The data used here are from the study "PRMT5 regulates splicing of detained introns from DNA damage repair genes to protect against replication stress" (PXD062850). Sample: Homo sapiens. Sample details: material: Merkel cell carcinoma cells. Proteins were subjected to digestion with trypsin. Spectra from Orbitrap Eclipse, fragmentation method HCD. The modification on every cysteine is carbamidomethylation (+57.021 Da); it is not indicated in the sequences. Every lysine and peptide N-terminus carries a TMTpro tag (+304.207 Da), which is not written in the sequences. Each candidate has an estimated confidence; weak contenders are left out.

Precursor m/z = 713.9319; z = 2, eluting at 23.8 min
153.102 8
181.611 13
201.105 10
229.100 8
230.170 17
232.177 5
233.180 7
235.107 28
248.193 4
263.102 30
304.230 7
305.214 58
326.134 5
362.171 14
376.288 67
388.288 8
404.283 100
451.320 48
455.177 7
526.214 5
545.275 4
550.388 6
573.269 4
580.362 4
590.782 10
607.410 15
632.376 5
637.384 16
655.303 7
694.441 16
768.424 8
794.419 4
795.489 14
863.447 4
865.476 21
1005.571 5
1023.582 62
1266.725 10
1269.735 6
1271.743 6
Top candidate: VPMTSGVK (99%)
Elemental formula: C51[13C]14H113N11[15N]4O17S | Theoretical neutral mass: 1425.8511 Da | Backbone bonds with an ion: 6 of 7 | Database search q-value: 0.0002 | Source protein: Sarcoplasmic/endoplasmic reticulum calcium ATPase 2 (ATP2A2, P16615) | Position in protein: 534-541 | Measured neutral mass: 1425.849 Da | Order taken from the database: P2-M3
Annotated peaks:
153.102 8 unassigned
181.611 13 unassigned
201.105 10 int. PM-CO
229.100 8 int. PM
230.170 17 unassigned
232.177 5 unassigned
233.180 7 unassigned
235.107 28 unassigned
248.193 4 unassigned
263.102 30 unassigned
304.230 7 unassigned
305.214 58 tag ion
326.134 5 unassigned
362.171 14 unassigned
376.288 67 a1
388.288 8 unassigned
404.283 100 b1
451.320 48 y1
455.177 7 unassigned
526.214 5 unassigned
545.275 4 unassigned
550.388 6 y2
573.269 4 int. PMTSGV
580.362 4 unassigned
590.782 10 unassigned
607.410 15 y3
632.376 5 b3
637.384 16 unassigned
655.303 7 unassigned
694.441 16 y4
768.424 8 unassigned
794.419 4 unassigned
795.489 14 y5
863.447 4 unassigned
865.476 21 unassigned
1005.571 5 y7-H2O
1023.582 62 y7
1266.725 10 unassigned
1269.735 6 unassigned
1271.743 6 unassigned